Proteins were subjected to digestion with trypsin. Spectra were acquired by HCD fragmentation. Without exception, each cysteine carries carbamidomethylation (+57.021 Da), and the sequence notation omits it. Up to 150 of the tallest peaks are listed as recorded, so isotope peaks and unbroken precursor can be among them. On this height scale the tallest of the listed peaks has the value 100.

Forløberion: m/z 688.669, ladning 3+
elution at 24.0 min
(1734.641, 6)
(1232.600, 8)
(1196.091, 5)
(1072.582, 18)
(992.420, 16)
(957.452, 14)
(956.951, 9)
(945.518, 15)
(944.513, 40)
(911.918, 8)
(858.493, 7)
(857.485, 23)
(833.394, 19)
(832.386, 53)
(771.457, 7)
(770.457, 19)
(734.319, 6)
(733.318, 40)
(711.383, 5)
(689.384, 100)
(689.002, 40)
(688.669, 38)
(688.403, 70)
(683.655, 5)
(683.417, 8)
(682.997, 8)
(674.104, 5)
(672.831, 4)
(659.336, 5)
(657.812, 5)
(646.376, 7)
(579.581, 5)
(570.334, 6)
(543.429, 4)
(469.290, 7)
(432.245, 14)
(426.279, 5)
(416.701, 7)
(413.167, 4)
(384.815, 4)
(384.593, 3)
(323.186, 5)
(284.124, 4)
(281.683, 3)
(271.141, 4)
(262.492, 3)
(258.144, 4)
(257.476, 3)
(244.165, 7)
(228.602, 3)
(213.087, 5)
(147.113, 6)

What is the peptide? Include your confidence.
KLCESDVCQSSSLTGHKK (99%)

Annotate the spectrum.
147.113 y1, 416.701 b7++, 469.290 y4, 570.334 y5, 682.997 parent-NH3+++, 683.417 y6, 688.669 parent+++, 689.002 parent+++ M+1, 733.318 b6, 734.319 b6 M+1, 770.457 y7, 771.457 y7 M+1, 832.386 b7, 833.394 b7 M+1, 857.485 y8, 858.493 y8 M+1, 911.918 y16++, 944.513 y9, 945.518 y9 M+1, 992.420 b8, 1072.582 y10, 1232.600 y11